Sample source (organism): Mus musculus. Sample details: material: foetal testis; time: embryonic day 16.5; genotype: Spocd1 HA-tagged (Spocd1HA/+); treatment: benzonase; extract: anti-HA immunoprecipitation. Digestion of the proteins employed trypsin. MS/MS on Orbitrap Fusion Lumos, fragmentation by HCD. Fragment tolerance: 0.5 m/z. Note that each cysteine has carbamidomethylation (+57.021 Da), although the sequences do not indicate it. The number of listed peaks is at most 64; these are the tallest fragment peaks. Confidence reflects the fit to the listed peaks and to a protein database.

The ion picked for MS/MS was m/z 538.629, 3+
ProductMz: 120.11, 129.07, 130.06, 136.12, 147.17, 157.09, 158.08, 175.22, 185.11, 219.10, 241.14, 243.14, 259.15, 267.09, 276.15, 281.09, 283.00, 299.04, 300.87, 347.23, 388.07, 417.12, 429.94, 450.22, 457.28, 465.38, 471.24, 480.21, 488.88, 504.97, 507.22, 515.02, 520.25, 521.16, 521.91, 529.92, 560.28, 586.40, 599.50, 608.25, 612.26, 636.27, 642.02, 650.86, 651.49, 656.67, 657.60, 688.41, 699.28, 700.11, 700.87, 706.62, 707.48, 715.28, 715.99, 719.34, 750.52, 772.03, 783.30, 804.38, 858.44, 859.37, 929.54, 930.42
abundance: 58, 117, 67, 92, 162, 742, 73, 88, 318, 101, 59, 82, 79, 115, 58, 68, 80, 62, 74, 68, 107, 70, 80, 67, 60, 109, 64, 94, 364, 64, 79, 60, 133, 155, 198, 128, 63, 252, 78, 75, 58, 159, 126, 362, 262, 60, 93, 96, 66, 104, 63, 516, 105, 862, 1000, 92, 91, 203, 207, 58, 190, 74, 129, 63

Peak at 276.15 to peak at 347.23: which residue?
The match is alanine (A): gap 71.08, residue mass 71.04.

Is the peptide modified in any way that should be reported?
No, there is none to report.

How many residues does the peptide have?
Length: 15 residues.

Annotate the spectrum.
y1-18 129.07
y1 147.17
a2 157.09
b2 185.11
y2-17 259.15
y2 276.15
y3 347.23
y8^2 429.94
y9^2 465.38
y10^2 521.91
y5 560.28
y11^2 586.40
y12-18^2 642.02
y12^2 650.86
y6 688.41
y13^2 715.28
y14^2 772.03
y8 858.44
y8 13C 859.37
y9 929.54
y9 13C 930.42

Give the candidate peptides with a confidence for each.
ALEEELAGLKNVAEK
Confidence: very strong, 99%

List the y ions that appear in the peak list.
y1, y2, y3, y5, y6, y8, y9, y10, y11, y12, y13 and y14.

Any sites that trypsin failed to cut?
1 missed, following K10.

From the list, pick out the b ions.
b2.

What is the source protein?
Structural maintenance of chromosomes protein 2 (Smc2, Q8CG48), residues 697 to 711.